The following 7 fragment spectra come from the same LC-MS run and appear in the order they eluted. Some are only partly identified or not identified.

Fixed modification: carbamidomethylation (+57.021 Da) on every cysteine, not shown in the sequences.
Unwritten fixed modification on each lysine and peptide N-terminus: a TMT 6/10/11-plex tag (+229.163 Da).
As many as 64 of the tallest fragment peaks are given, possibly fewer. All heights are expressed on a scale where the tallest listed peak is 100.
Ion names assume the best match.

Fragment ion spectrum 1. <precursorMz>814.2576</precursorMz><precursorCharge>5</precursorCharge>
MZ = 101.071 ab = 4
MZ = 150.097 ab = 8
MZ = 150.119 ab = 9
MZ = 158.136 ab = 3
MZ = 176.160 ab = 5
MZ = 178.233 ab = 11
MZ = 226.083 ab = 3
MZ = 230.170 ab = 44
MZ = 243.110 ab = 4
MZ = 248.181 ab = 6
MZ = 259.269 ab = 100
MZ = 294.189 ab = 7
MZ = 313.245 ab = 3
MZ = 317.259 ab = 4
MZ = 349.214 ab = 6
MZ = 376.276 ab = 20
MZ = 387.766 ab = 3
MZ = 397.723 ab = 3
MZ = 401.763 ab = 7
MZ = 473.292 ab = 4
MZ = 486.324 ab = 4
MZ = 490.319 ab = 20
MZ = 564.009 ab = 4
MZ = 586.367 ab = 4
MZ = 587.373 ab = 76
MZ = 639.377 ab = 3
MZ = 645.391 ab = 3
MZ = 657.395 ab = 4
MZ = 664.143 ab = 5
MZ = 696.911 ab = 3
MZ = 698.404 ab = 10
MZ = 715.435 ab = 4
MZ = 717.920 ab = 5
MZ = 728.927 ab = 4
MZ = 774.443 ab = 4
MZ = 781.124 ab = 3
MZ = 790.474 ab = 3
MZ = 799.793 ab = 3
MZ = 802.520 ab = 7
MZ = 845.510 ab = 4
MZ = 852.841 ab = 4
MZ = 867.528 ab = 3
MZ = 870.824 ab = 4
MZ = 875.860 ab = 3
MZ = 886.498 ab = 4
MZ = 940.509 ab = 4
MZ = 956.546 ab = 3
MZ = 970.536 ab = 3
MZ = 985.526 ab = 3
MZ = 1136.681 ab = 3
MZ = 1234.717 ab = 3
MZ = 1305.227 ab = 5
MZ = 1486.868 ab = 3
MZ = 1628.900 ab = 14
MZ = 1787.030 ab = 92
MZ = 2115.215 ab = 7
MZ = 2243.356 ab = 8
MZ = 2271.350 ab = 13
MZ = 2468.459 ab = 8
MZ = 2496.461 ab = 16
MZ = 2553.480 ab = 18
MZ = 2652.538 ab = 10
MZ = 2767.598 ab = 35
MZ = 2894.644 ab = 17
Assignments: 376.28 y1 +K | 490.32 y2 +N | 587.37 y3 +P | 294.19 y3++ | 715.44 y4 +Q | 886.50 y6 +GN | 802.52 b3 +SQK | 401.76 b3++ | 1787.03 b10 | 1136.68 b12++ +KQ | 790.47 b13+++ +P | 2767.60 b17 | 473.29 y2-NH3 | 698.40 y4-NH3 | 940.51 y7-NH3 | 243.11 internal-NQ | 486.32 internal-QK | 101.07 Q immonium | 230.17 tag ion
Suggested sequence: SQKPAETNKN[+0.9840]KQPQGVNQQSAGNQPNK
Match confidence: speculative
Other contenders: SQKPAETNKNKQPQGVN[+0.9840]QQSAGNQPNK (speculative); SQKPAETN[+0.9840]KNKQPQGVNQQSAGNQPNK (speculative); SQKPAETNKNKQPQGVNQQSAGNQPNK as its M+1 isotope (speculative)

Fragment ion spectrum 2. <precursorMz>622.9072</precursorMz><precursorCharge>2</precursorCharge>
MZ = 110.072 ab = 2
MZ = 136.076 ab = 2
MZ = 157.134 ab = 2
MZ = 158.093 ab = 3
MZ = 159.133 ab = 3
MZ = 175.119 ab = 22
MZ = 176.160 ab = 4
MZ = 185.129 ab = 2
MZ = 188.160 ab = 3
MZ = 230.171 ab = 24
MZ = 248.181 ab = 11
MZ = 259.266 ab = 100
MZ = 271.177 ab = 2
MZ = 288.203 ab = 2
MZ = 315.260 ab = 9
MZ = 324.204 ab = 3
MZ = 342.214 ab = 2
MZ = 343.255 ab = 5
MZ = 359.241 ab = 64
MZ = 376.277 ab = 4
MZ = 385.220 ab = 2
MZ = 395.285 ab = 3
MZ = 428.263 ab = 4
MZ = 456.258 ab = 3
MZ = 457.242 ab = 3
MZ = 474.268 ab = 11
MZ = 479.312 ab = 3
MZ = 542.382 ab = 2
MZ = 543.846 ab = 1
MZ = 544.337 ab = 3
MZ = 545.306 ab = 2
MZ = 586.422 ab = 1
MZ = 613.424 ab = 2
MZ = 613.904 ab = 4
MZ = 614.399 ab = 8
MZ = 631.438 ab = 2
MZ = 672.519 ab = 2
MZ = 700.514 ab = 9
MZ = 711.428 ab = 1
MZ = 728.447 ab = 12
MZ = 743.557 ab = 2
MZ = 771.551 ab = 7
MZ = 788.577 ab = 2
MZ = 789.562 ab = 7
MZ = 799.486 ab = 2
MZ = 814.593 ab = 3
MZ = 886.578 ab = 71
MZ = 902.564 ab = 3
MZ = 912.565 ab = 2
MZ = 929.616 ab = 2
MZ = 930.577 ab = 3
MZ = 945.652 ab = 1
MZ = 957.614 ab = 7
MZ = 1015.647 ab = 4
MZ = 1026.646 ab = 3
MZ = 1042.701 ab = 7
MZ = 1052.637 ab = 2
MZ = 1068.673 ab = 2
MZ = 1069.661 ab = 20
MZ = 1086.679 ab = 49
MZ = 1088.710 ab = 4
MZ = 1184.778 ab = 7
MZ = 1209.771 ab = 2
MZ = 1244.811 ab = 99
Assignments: 175.12 y1 +R | 288.20 y2 +L | 359.24 y3 +A | 474.27 y4 +N[+0.9840] | 545.31 y5 +A | 902.56 y6 +K | 343.26 b1 +I | 700.51 b2 +K | 771.55 b3 +A | 886.58 b4 +N[+0.9840] | 957.61 b5 +A | 479.31 b5++ | 158.09 y1-NH3 | 271.18 y2-NH3 | 342.21 y3-NH3 | 456.26 y4-H2O | 457.24 y4-NH3 | 315.26 a1 | 672.52 a2 | 743.56 a3 | 929.62 a5 | 613.90 p-H2O++ | 614.40 p-NH3++ | 1244.81 p | 230.17 tag ion
Suggested sequence: IKAN[+0.9840]ALR
Match confidence: firm

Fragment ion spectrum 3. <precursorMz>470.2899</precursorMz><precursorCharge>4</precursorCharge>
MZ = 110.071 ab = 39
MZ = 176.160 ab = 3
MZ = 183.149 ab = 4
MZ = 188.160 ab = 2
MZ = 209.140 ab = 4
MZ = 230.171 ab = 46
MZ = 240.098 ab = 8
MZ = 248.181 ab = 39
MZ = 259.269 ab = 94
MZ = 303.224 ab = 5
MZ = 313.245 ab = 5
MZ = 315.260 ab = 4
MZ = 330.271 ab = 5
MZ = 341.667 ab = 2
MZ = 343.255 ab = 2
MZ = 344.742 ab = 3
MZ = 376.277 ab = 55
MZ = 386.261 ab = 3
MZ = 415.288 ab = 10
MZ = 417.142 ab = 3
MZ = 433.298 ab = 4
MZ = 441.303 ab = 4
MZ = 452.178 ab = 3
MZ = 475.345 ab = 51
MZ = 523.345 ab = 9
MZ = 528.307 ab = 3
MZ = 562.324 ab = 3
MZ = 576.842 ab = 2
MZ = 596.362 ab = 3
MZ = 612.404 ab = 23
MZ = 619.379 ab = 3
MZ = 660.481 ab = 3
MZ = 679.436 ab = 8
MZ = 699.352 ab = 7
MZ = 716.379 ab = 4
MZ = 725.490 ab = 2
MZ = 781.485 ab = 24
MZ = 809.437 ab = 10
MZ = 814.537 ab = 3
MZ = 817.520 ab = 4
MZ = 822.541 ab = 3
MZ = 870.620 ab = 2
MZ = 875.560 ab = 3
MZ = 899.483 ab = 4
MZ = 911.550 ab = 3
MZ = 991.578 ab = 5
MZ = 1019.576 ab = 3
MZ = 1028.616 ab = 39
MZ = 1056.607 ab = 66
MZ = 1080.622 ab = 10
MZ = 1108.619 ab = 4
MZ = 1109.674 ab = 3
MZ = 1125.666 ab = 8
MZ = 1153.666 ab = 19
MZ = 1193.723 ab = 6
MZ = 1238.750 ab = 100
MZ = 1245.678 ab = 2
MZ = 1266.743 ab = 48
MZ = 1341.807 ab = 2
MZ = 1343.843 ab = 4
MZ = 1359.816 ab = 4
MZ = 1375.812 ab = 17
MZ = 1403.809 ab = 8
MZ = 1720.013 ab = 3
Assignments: 376.28 y1 +K | 475.35 y2 +V | 612.40 y3 +H | 725.49 y4 +I | 822.54 y5 +P | 699.35 b4 | 1056.61 b5 +K | 1153.67 b6 +P | 1266.74 b7 +I | 1403.81 b8 +H | 1028.62 a5 | 1125.67 a6 | 1238.75 a7 | 1375.81 a8 | 110.07 H immonium | 230.17 tag ion
Suggested sequence: Q[-17.0265]QETKPIHVK
Match confidence: speculative
Other contenders: QQ[-17.0265]ETKPIHVK (speculative)

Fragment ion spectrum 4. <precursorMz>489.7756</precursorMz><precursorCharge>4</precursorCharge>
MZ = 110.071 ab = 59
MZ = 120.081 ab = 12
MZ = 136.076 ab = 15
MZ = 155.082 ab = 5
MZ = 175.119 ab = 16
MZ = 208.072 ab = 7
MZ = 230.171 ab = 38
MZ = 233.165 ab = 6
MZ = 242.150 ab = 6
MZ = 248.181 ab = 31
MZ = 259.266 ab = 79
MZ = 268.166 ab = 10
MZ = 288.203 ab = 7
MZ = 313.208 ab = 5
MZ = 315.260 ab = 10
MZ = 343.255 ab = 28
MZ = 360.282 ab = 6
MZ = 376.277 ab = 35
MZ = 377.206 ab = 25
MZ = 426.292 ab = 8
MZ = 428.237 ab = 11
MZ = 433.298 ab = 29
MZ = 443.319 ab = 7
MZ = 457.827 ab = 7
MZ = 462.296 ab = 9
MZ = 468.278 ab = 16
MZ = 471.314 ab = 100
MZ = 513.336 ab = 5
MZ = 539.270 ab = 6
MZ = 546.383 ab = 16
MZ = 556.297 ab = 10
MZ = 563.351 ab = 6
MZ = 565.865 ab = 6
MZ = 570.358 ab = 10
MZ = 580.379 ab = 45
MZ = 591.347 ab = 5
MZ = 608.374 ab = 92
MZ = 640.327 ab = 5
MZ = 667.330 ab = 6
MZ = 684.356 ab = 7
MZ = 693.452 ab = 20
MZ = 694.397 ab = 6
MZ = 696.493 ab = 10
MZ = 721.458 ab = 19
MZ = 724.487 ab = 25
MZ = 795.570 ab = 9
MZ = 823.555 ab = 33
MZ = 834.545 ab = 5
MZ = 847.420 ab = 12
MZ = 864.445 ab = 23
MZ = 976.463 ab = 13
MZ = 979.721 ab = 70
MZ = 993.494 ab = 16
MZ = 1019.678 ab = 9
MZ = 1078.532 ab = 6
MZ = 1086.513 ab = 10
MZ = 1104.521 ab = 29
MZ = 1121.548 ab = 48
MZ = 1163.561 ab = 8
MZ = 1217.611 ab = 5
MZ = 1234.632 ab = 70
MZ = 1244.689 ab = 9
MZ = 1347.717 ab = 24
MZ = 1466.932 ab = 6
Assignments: 175.12 y1 +R | 864.45 y7 | 993.49 y8 +E | 1121.55 y9 +Q | 1234.63 y10 +I | 1347.72 y11 +L | 343.26 b1 +I | 471.31 b2 +Q | 608.37 b3 +H | 721.46 b4 +L | 834.55 b5 +I | 313.21 y2-H2O | 428.24 y4-NH3 | 556.30 y5-NH3 | 684.36 y6-NH3 | 847.42 y7-NH3 | 976.46 y8-NH3 | 1104.52 y9-NH3 | 1217.61 y10-NH3 | 591.35 b3-NH3 | 315.26 a1 | 443.32 a2 | 580.38 a3 | 242.15 internal-IQ | 110.07 H immonium | 136.08 Y immonium | 230.17 tag ion
Suggested sequence: IQHLIQEYQQGGRR as its M+1 isotope
Match confidence: firm

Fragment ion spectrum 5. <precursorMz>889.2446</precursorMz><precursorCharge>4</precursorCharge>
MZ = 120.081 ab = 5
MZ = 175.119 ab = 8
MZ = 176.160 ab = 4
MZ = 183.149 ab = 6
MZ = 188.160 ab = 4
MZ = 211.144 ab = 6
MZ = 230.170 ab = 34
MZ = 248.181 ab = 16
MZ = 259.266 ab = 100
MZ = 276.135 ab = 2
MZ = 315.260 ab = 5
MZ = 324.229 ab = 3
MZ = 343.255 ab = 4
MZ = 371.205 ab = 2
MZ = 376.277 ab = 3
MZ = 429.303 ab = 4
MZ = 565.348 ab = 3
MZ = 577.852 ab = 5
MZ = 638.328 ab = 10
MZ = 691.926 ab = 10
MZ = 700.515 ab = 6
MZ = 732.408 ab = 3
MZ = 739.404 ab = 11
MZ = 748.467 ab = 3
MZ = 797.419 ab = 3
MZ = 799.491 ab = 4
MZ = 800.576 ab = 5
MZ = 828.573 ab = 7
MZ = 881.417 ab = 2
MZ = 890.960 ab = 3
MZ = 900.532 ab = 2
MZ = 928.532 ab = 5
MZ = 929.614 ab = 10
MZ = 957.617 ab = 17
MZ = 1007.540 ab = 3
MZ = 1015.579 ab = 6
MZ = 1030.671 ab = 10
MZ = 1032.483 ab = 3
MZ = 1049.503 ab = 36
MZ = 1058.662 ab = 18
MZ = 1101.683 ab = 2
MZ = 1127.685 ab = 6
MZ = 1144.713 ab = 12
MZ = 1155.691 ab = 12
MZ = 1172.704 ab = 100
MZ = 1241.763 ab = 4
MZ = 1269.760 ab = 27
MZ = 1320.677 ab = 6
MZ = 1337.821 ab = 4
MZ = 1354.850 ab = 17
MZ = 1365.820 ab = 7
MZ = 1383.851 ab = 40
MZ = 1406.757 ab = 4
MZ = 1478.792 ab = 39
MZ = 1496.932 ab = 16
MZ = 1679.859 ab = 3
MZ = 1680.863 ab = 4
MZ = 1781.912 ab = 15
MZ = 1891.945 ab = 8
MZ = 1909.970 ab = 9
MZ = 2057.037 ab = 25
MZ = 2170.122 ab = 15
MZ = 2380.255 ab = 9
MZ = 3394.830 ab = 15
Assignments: 175.12 y1 +R | 638.33 y5 | 881.42 y7 +NE | 1049.50 y9 +PA | 1406.76 y10 +K | 739.40 y11++ +A | 1679.86 y13 +SD | 890.96 y14++ +T | 343.26 b1 +L | 700.52 b2 +K | 828.57 b3 +Q | 957.62 b4 +E | 1058.66 b5 +T | 1172.70 b6 +N | 1269.76 b7 +P | 691.93 b8++ +L | 748.47 b9++ +L | 371.21 y3-NH3 | 1032.48 y9-NH3 | 1891.95 y15-NH3 | 577.85 b6-H2O++ | 1365.82 b8-NH3 | 315.26 a1 | 800.58 a3 | 1030.67 a5 | 1144.71 a6 | 1241.76 a7 | 183.15 internal-PL-CO | 211.14 internal-PL | 276.14 internal-FQ | 324.23 internal-PLL | 429.30 internal-AK | 120.08 F immonium | 230.17 tag ion | 1680.86 y13 isotope
Suggested sequence: LKQETNPLLFQTSDAKPANESYNVR as its M+3 isotope
Match confidence: fair
Other contenders: LKQETNPLLFQ[+0.9840]TSDAKPANESYNVR as its M+2 isotope (speculative)

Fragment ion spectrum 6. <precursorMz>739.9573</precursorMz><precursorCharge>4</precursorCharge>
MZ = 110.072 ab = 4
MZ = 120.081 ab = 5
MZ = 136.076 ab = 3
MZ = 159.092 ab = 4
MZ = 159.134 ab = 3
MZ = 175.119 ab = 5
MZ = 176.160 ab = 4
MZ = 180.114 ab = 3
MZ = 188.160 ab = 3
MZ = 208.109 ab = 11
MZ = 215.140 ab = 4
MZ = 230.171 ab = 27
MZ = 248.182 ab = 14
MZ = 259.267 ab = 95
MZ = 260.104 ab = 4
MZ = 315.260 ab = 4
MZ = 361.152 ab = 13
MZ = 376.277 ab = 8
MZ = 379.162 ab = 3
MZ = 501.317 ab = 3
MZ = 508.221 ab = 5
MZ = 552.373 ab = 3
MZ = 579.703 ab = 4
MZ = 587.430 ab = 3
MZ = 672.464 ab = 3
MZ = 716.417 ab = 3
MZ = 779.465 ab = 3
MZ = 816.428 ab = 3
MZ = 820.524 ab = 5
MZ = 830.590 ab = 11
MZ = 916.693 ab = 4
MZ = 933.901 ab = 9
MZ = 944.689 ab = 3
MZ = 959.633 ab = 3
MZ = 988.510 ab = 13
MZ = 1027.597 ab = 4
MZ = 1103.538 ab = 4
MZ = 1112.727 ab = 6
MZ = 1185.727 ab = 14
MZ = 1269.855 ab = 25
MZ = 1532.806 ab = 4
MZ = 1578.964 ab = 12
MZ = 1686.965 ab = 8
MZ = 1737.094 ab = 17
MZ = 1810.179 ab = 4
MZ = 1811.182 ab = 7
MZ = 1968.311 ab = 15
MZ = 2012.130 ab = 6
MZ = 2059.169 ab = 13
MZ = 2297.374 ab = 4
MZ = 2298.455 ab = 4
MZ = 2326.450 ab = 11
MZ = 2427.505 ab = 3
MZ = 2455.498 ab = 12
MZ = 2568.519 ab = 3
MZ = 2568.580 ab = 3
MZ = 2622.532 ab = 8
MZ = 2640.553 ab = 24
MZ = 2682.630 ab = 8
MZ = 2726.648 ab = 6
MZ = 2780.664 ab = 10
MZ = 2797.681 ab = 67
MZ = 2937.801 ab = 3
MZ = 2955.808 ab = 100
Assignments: 175.12 y1 +R | 501.32 y4 +LNV | 816.43 y7 +GEE | 988.51 y9 +AT | 1103.54 y10 +D | 1686.97 y13 +IIK | 2012.13 y16 +PLD | 587.43 b1 +K | 944.69 b2 +K | 1269.86 b5 +PLD | 1968.31 b9 | 2326.45 b13 | 2455.50 b14 +E | 2568.58 b15 +L | 2682.63 b16 +N | 916.69 a2 | 2298.46 a13 | 2427.51 a14 | 2955.81 p | 230.17 tag ion
Suggested sequence: KKPLDIIKDATGEELNVR as its M+1 isotope
Match confidence: firm

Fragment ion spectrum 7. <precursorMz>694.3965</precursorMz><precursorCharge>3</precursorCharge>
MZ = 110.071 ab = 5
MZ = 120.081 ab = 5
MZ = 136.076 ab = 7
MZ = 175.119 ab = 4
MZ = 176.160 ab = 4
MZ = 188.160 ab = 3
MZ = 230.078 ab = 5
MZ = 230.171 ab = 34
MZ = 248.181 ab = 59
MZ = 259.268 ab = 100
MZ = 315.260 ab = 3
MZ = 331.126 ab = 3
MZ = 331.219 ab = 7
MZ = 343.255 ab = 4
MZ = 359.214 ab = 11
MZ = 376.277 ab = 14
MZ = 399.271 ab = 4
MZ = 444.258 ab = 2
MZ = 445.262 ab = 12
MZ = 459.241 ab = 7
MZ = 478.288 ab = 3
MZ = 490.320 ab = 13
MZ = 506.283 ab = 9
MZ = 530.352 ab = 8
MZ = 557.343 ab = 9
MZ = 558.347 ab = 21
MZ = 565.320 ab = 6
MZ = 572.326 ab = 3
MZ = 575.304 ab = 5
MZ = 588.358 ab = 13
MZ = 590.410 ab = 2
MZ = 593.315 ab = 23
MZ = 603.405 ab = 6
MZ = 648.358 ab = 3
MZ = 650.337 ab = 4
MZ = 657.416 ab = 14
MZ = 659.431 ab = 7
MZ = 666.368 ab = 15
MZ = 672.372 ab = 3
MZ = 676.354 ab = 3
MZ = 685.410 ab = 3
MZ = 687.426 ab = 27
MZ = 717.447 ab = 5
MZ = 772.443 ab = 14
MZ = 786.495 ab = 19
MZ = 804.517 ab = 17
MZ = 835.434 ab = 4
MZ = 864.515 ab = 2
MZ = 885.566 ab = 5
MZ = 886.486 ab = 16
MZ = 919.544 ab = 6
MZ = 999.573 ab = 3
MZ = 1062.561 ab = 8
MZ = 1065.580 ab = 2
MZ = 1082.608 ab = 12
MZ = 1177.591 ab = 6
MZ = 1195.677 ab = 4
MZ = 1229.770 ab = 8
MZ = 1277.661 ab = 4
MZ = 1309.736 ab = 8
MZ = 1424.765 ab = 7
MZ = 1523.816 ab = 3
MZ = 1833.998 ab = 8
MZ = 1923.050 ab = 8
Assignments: 376.28 y1 +K | 490.32 y2 +N | 603.41 y3 +L | 717.45 y4 +N | 864.52 y5 +F | 343.26 b1 +L | 588.36 b4 +TSG | 687.43 b5 +V | 786.50 b6 +V | 885.57 b7 +V | 1277.66 y9-NH3 | 315.26 a1 | 659.43 a5 | 120.08 F immonium | 230.17 tag ion
Suggested sequence: LTSGVVVTN[+0.9840]DFNLNK as its M+1 isotope
Match confidence: fair
Other contenders: LTSGVVVTNDFNLNK as its M+2 isotope (speculative)

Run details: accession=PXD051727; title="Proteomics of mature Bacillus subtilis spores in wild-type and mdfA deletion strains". Organism of origin: Bacillus subtilis PY79. Enzyme: trypsin. Run on Orbitrap Fusion.